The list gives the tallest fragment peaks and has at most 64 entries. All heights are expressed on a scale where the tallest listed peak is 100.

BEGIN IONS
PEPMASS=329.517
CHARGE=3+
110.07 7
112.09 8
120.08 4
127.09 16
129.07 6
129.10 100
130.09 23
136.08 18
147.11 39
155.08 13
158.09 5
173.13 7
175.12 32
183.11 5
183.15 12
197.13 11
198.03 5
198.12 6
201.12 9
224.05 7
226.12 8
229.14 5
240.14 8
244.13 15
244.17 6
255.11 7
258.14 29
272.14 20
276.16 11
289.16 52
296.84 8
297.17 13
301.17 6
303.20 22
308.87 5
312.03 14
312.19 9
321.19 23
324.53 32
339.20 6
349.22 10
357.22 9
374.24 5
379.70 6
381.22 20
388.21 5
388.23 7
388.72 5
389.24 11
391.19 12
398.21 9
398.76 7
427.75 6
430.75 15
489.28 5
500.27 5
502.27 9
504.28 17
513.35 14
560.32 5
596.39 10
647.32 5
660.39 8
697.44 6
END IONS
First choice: N[+0.9840]KLQNVNR (98%)
Chemical formula: C40H71N15O14
Intensity explained: 20%
Bond coverage: 5 of 7
Source protein: DNA repair protein RAD50 (RAD50, Q92878)
Location: 752-759
Residues the ladder does not order: N1-K2, L3-Q4
Fragment matches: 289.16 [y2] | 175.12 [y1] | 272.14 [y2-NH3] | 244.13 [b2] | 502.27 [y4] | 112.09 [imm R-NH3] | 226.12 [b2-H2O] | 388.23 [y3] | 339.20 [b3-H2O] | 427.75 [y7-NH3^2] | 158.09 [y1-NH3]

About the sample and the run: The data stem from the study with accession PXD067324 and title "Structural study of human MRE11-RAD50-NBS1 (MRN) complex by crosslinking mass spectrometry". The sample was sourced from Homo sapiens. Sample conditions: material: purified recombinant MRN complex with ATM and DNA; strain: Expi293F (expression host); treatment: BS3 crosslinking with 80 bp dsDNA, ATP and ATM; extract: in-gel trypsin digest. Peptides were produced with trypsin as the protease. MS/MS acquired on Orbitrap Exploris 480. Where isotope peaks gave a fragment's charge, it was converted to its singly charged m/z.